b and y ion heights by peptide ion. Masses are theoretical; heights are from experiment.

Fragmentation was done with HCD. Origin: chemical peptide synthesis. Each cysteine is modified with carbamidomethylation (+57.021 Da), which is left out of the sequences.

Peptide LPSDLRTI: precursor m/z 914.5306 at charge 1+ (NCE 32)
m/z=389.251 | intensity=16.0 | ion=y3;
m/z=413.203 | intensity=7.5 | ion=b4;
m/z=502.335 | intensity=100.0 | ion=y4;
m/z=682.388 | intensity=12.6 | ion=b6;
m/z=801.446 | intensity=39.4 | ion=y7

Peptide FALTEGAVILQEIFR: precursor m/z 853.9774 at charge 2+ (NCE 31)
m/z=175.119 | intensity=54.6 | ion=y1;
m/z=219.113 | intensity=61.5 | ion=b2;
m/z=322.187 | intensity=10.8 | ion=y2;
m/z=332.197 | intensity=21.0 | ion=b3;
m/z=564.314 | intensity=17.1 | ion=y4;
m/z=692.373 | intensity=26.6 | ion=y5;
m/z=805.457 | intensity=44.8 | ion=y6;
m/z=918.541 | intensity=81.7 | ion=y7;
m/z=1017.609 | intensity=54.6 | ion=y8;
m/z=1088.646 | intensity=20.3 | ion=y9;
m/z=1145.668 | intensity=100.0 | ion=y10;
m/z=1274.710 | intensity=44.5 | ion=y11;
m/z=1375.758 | intensity=38.2 | ion=y12

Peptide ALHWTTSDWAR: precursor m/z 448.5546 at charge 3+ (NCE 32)
m/z=175.119 | intensity=30.9 | ion=y1;
m/z=185.128 | intensity=5.1 | ion=b2;
m/z=216.621 | intensity=3.5 | ion=y3 2+;
m/z=246.156 | intensity=45.6 | ion=y2;
m/z=305.161 | intensity=1.8 | ion=b5 2+;
m/z=317.651 | intensity=2.1 | ion=y5 2+;
m/z=322.187 | intensity=42.2 | ion=b3;
m/z=399.201 | intensity=1.4 | ion=b7 2+;
m/z=432.235 | intensity=100.0 | ion=y3;
m/z=508.267 | intensity=10.1 | ion=b4;
m/z=547.262 | intensity=54.6 | ion=y4;
m/z=580.268 | intensity=1.3 | ion=y9 2+;
m/z=609.314 | intensity=11.1 | ion=b5;
m/z=634.294 | intensity=59.2 | ion=y5;
m/z=710.362 | intensity=1.9 | ion=b6;
m/z=735.342 | intensity=10.6 | ion=y6;
m/z=836.390 | intensity=2.5 | ion=y7;
m/z=912.421 | intensity=2.2 | ion=b8;
m/z=1022.469 | intensity=1.8 | ion=y8

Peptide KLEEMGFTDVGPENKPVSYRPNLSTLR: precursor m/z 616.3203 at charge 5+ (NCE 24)
m/z=175.119 | intensity=1.2 | ion=y1;
m/z=242.186 | intensity=0.7 | ion=b2;
m/z=344.670 | intensity=1.2 | ion=b6 2+;
m/z=371.229 | intensity=1.9 | ion=b3;
m/z=418.205 | intensity=1.5 | ion=b7 2+;
m/z=468.265 | intensity=3.8 | ion=y12 3+;
m/z=500.271 | intensity=4.0 | ion=b4;
m/z=510.963 | intensity=0.9 | ion=y13 3+;
m/z=526.242 | intensity=6.9 | ion=b9 2+;
m/z=548.978 | intensity=3.1 | ion=y14 3+;
m/z=560.317 | intensity=1.3 | ion=y9 2+;
m/z=575.776 | intensity=2.0 | ion=b10 2+;
m/z=591.992 | intensity=0.9 | ion=y15 3+;
m/z=603.833 | intensity=3.2 | ion=y10 2+;
m/z=604.287 | intensity=4.7 | ion=b11 2+;
m/z=624.343 | intensity=54.6 | ion=y16 3+;
m/z=631.312 | intensity=5.3 | ion=b5;
m/z=643.350 | intensity=100.0 | ion=y17 3+;
m/z=653.367 | intensity=1.4 | ion=y11 2+;
m/z=676.373 | intensity=28.5 | ion=y18 3+;
m/z=688.333 | intensity=15.0 | ion=b6;
m/z=701.894 | intensity=13.7 | ion=y12 2+;
m/z=714.715 | intensity=32.1 | ion=y19 3+;
m/z=748.397 | intensity=18.9 | ion=y20 3+;
m/z=797.420 | intensity=1.6 | ion=y21 3+;
m/z=816.427 | intensity=1.8 | ion=y22 3+;
m/z=822.963 | intensity=1.4 | ion=y14 2+;
m/z=835.402 | intensity=13.4 | ion=b7;
m/z=838.403 | intensity=1.5 | ion=b15 2+;
m/z=936.450 | intensity=2.2 | ion=b8;
m/z=936.464 | intensity=2.2 | ion=b17 2+;
m/z=1051.476 | intensity=10.6 | ion=b9;
m/z=1150.545 | intensity=1.2 | ion=b10;
m/z=1207.566 | intensity=0.7 | ion=b11

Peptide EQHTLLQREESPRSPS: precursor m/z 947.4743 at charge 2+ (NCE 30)
m/z=203.103 | intensity=40.2 | ion=y2;
m/z=290.135 | intensity=28.0 | ion=y3;
m/z=395.167 | intensity=69.1 | ion=b3;
m/z=496.215 | intensity=43.8 | ion=b4;
m/z=543.289 | intensity=50.4 | ion=y5;
m/z=630.321 | intensity=75.4 | ion=y6;
m/z=676.334 | intensity=22.5 | ion=b11 2+;
m/z=759.363 | intensity=23.0 | ion=y7;
m/z=802.911 | intensity=100.0 | ion=b13 2+;
m/z=818.924 | intensity=19.7 | ion=y14 2+;
m/z=882.953 | intensity=81.5 | ion=y15 2+;
m/z=894.953 | intensity=34.8 | ion=b15 2+

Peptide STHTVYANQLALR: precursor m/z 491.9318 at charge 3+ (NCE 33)
m/z=175.119 | intensity=38.1 | ion=y1;
m/z=180.124 | intensity=1.4 | ion=y3 2+;
m/z=189.087 | intensity=3.2 | ion=b2;
m/z=288.203 | intensity=26.1 | ion=y2;
m/z=326.146 | intensity=6.4 | ion=b3;
m/z=345.166 | intensity=2.5 | ion=b6 2+;
m/z=359.240 | intensity=100.0 | ion=y3;
m/z=380.685 | intensity=3.1 | ion=b7 2+;
m/z=427.194 | intensity=15.1 | ion=b4;
m/z=437.706 | intensity=8.8 | ion=b8 2+;
m/z=472.324 | intensity=57.8 | ion=y4;
m/z=501.736 | intensity=3.5 | ion=b9 2+;
m/z=526.262 | intensity=22.1 | ion=b5;
m/z=600.383 | intensity=22.9 | ion=y5;
m/z=689.325 | intensity=23.8 | ion=b6;
m/z=714.426 | intensity=9.4 | ion=y6;
m/z=760.362 | intensity=13.4 | ion=b7;
m/z=874.405 | intensity=5.2 | ion=b8;
m/z=1002.464 | intensity=3.6 | ion=b9

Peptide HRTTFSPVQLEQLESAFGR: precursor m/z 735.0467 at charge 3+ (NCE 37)
m/z=175.119 | intensity=27.7 | ion=y1;
m/z=232.140 | intensity=16.6 | ion=y2;
m/z=294.167 | intensity=9.8 | ion=b2;
m/z=365.685 | intensity=41.4 | ion=b6 2+;
m/z=379.209 | intensity=18.2 | ion=y3;
m/z=414.212 | intensity=59.6 | ion=b7 2+;
m/z=450.246 | intensity=27.0 | ion=y4;
m/z=463.746 | intensity=31.2 | ion=b8 2+;
m/z=496.263 | intensity=9.1 | ion=b4;
m/z=527.775 | intensity=67.7 | ion=b9 2+;
m/z=537.278 | intensity=77.2 | ion=y5;
m/z=575.299 | intensity=3.7 | ion=y10 2+;
m/z=584.317 | intensity=17.2 | ion=b10 2+;
m/z=643.331 | intensity=21.7 | ion=b5;
m/z=648.838 | intensity=15.1 | ion=b11 2+;
m/z=666.321 | intensity=100.0 | ion=y6;
m/z=712.868 | intensity=9.3 | ion=b12 2+;
m/z=730.363 | intensity=87.9 | ion=b6;
m/z=779.405 | intensity=76.8 | ion=y7;
m/z=827.416 | intensity=7.4 | ion=b7;
m/z=907.463 | intensity=75.4 | ion=y8;
m/z=926.484 | intensity=84.8 | ion=b8;
m/z=1036.506 | intensity=80.8 | ion=y9;
m/z=1054.543 | intensity=40.6 | ion=b9;
m/z=1149.590 | intensity=54.8 | ion=y10;
m/z=1167.627 | intensity=5.7 | ion=b10;
m/z=1277.648 | intensity=19.2 | ion=y11;
m/z=1296.670 | intensity=12.6 | ion=b11;
m/z=1376.717 | intensity=3.4 | ion=y12

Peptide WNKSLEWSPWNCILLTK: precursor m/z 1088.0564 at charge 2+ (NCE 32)
m/z=147.113 | intensity=17.1 | ion=y1;
m/z=248.160 | intensity=49.5 | ion=y2;
m/z=301.130 | intensity=42.4 | ion=b2;
m/z=361.245 | intensity=39.7 | ion=y3;
m/z=429.224 | intensity=23.6 | ion=b3;
m/z=474.329 | intensity=45.7 | ion=y4;
m/z=516.251 | intensity=48.1 | ion=b8 2+;
m/z=516.257 | intensity=48.1 | ion=b4;
m/z=587.413 | intensity=9.7 | ion=y5;
m/z=629.341 | intensity=16.7 | ion=b5;
m/z=747.443 | intensity=16.9 | ion=y6;
m/z=758.383 | intensity=44.0 | ion=b6;
m/z=851.396 | intensity=3.7 | ion=b13 2+;
m/z=861.486 | intensity=23.5 | ion=y7;
m/z=937.995 | intensity=30.6 | ion=y15 2+;
m/z=944.462 | intensity=31.3 | ion=b7;
m/z=1031.495 | intensity=37.2 | ion=b8;
m/z=1144.618 | intensity=100.0 | ion=y9;
m/z=1231.650 | intensity=79.2 | ion=y10;
m/z=1417.730 | intensity=43.3 | ion=y11;
m/z=1546.772 | intensity=16.6 | ion=y12;
m/z=1659.856 | intensity=7.8 | ion=y13;
m/z=1746.888 | intensity=4.1 | ion=y14

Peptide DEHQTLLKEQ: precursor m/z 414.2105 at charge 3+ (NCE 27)
m/z=147.076 | intensity=24.7 | ion=y1;
m/z=245.077 | intensity=2.1 | ion=b2;
m/z=259.153 | intensity=5.8 | ion=y4 2+;
m/z=276.119 | intensity=9.6 | ion=y2;
m/z=306.125 | intensity=9.4 | ion=b5 2+;
m/z=315.695 | intensity=2.2 | ion=y5 2+;
m/z=366.219 | intensity=9.8 | ion=y6 2+;
m/z=382.136 | intensity=6.4 | ion=b3;
m/z=404.214 | intensity=33.3 | ion=y3;
m/z=498.777 | intensity=5.2 | ion=y8 2+;
m/z=510.194 | intensity=11.6 | ion=b4;
m/z=517.298 | intensity=100.0 | ion=y4;
m/z=547.777 | intensity=3.5 | ion=b9 2+;
m/z=563.299 | intensity=1.6 | ion=y9 2+;
m/z=611.242 | intensity=52.8 | ion=b5;
m/z=630.382 | intensity=8.8 | ion=y5;
m/z=724.326 | intensity=5.0 | ion=b6;
m/z=837.410 | intensity=2.4 | ion=b7

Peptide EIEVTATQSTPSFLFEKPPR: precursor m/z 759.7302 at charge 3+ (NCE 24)
m/z=175.119 | intensity=1.6 | ion=y1;
m/z=243.134 | intensity=19.2 | ion=b2;
m/z=369.224 | intensity=14.5 | ion=y3;
m/z=372.177 | intensity=30.1 | ion=b3;
m/z=387.219 | intensity=0.8 | ion=y6 2+;
m/z=471.245 | intensity=9.6 | ion=b4;
m/z=497.319 | intensity=4.1 | ion=y4;
m/z=517.295 | intensity=0.5 | ion=y8 2+;
m/z=572.293 | intensity=5.1 | ion=b5;
m/z=609.338 | intensity=14.7 | ion=y10 2+;
m/z=626.362 | intensity=1.6 | ion=y5;
m/z=643.330 | intensity=3.4 | ion=b6;
m/z=659.861 | intensity=11.7 | ion=y11 2+;
m/z=703.377 | intensity=29.9 | ion=y12 2+;
m/z=744.377 | intensity=1.9 | ion=b7;
m/z=767.407 | intensity=27.2 | ion=y13 2+;
m/z=773.430 | intensity=3.3 | ion=y6;
m/z=817.930 | intensity=64.9 | ion=y14 2+;
m/z=853.449 | intensity=55.0 | ion=y15 2+;
m/z=872.436 | intensity=1.0 | ion=b8;
m/z=886.515 | intensity=0.9 | ion=y7;
m/z=903.973 | intensity=100.0 | ion=y16 2+;
m/z=953.507 | intensity=29.9 | ion=y17 2+;
m/z=1018.028 | intensity=32.3 | ion=y18 2+;
m/z=1033.583 | intensity=0.6 | ion=y8;
m/z=1120.615 | intensity=0.5 | ion=y9;
m/z=1217.668 | intensity=12.6 | ion=y10;
m/z=1318.715 | intensity=1.8 | ion=y11;
m/z=1391.669 | intensity=0.4 | ion=b13;
m/z=1405.747 | intensity=3.5 | ion=y12;
m/z=1533.806 | intensity=0.5 | ion=y13

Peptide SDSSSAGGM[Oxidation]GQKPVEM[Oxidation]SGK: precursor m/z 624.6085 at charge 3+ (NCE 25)
m/z=203.066 | intensity=59.7 | ion=b2;
m/z=290.098 | intensity=22.1 | ion=b3;
m/z=291.166 | intensity=0.9 | ion=y3;
m/z=377.130 | intensity=6.0 | ion=b4;
m/z=382.186 | intensity=2.3 | ion=y7 2+;
m/z=438.202 | intensity=1.3 | ion=y4;
m/z=446.234 | intensity=2.9 | ion=y8 2+;
m/z=464.162 | intensity=5.1 | ion=b5;
m/z=535.199 | intensity=6.4 | ion=b6;
m/z=538.774 | intensity=3.5 | ion=y10 2+;
m/z=555.230 | intensity=0.8 | ion=b12 2+;
m/z=567.244 | intensity=1.4 | ion=y5;
m/z=592.221 | intensity=1.1 | ion=b7;
m/z=612.292 | intensity=2.3 | ion=y11 2+;
m/z=640.802 | intensity=13.7 | ion=y12 2+;
m/z=669.313 | intensity=95.8 | ion=y13 2+;
m/z=704.832 | intensity=73.0 | ion=y14 2+;
m/z=748.348 | intensity=100.0 | ion=y15 2+;
m/z=763.365 | intensity=9.8 | ion=y7;
m/z=791.864 | intensity=60.8 | ion=y16 2+;
m/z=835.380 | intensity=97.9 | ion=y17 2+;
m/z=891.460 | intensity=0.8 | ion=y8;
m/z=892.893 | intensity=6.5 | ion=y18 2+;
m/z=981.358 | intensity=1.3 | ion=b11

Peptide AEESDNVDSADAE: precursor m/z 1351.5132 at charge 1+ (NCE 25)
m/z=148.060 | intensity=0.4 | ion=y1;
m/z=201.087 | intensity=3.5 | ion=b2;
m/z=219.098 | intensity=0.7 | ion=y2;
m/z=330.130 | intensity=5.8 | ion=b3;
m/z=334.124 | intensity=1.3 | ion=y3;
m/z=405.162 | intensity=1.1 | ion=y4;
m/z=417.162 | intensity=4.0 | ion=b4;
m/z=492.194 | intensity=4.1 | ion=y5;
m/z=532.189 | intensity=10.2 | ion=b5;
m/z=607.221 | intensity=9.3 | ion=y6;
m/z=646.231 | intensity=24.4 | ion=b6;
m/z=706.289 | intensity=10.9 | ion=y7;
m/z=745.300 | intensity=100.0 | ion=b7;
m/z=820.332 | intensity=8.9 | ion=y8;
m/z=860.327 | intensity=39.5 | ion=b8;
m/z=935.359 | intensity=2.8 | ion=y9;
m/z=947.359 | intensity=22.3 | ion=b9;
m/z=1018.396 | intensity=30.6 | ion=b10;
m/z=1022.391 | intensity=6.7 | ion=y10;
m/z=1133.423 | intensity=34.9 | ion=b11;
m/z=1151.433 | intensity=6.5 | ion=y11;
m/z=1204.460 | intensity=26.7 | ion=b12;
m/z=1280.476 | intensity=0.7 | ion=y12

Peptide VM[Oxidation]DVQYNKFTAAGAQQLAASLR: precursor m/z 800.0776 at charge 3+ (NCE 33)
m/z=175.119 | intensity=47.5 | ion=y1;
m/z=247.111 | intensity=47.9 | ion=b2;
m/z=362.138 | intensity=69.1 | ion=b3;
m/z=375.235 | intensity=28.7 | ion=y3;
m/z=446.272 | intensity=44.0 | ion=y4;
m/z=461.206 | intensity=28.8 | ion=b4;
m/z=517.309 | intensity=100.0 | ion=y5;
m/z=589.265 | intensity=17.6 | ion=b5;
m/z=630.393 | intensity=80.0 | ion=y6;
m/z=758.452 | intensity=84.3 | ion=y7;
m/z=886.510 | intensity=55.6 | ion=y8;
m/z=957.548 | intensity=26.3 | ion=y9;
m/z=969.513 | intensity=33.9 | ion=y18 2+;
m/z=994.466 | intensity=20.2 | ion=b8;
m/z=1014.569 | intensity=83.4 | ion=y10;
m/z=1085.606 | intensity=49.0 | ion=y11;
m/z=1156.643 | intensity=34.5 | ion=y12;
m/z=1257.691 | intensity=29.5 | ion=y13;
m/z=1404.759 | intensity=15.6 | ion=y14

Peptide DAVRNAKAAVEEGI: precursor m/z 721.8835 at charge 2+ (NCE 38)
m/z=132.102 | intensity=44.1 | ion=y1;
m/z=187.071 | intensity=43.5 | ion=b2;
m/z=189.123 | intensity=69.6 | ion=y2;
m/z=286.140 | intensity=9.3 | ion=b3;
m/z=318.166 | intensity=9.4 | ion=y3;
m/z=378.212 | intensity=10.1 | ion=b7 2+;
m/z=413.730 | intensity=60.7 | ion=b8 2+;
m/z=442.241 | intensity=34.3 | ion=b4;
m/z=447.209 | intensity=5.4 | ion=y4;
m/z=449.249 | intensity=76.3 | ion=b9 2+;
m/z=498.783 | intensity=7.8 | ion=b10 2+;
m/z=556.284 | intensity=28.0 | ion=b5;
m/z=563.304 | intensity=12.8 | ion=b11 2+;
m/z=627.321 | intensity=100.0 | ion=b6;
m/z=627.826 | intensity=12.0 | ion=b12 2+;
m/z=656.336 | intensity=7.3 | ion=b13 2+;
m/z=664.370 | intensity=2.9 | ion=y13 2+;
m/z=755.416 | intensity=81.1 | ion=b7;
m/z=826.453 | intensity=46.5 | ion=b8;
m/z=897.490 | intensity=87.4 | ion=b9;
m/z=996.559 | intensity=41.4 | ion=b10;
m/z=1125.601 | intensity=34.6 | ion=b11;
m/z=1254.644 | intensity=4.8 | ion=b12;
m/z=1311.665 | intensity=4.2 | ion=b13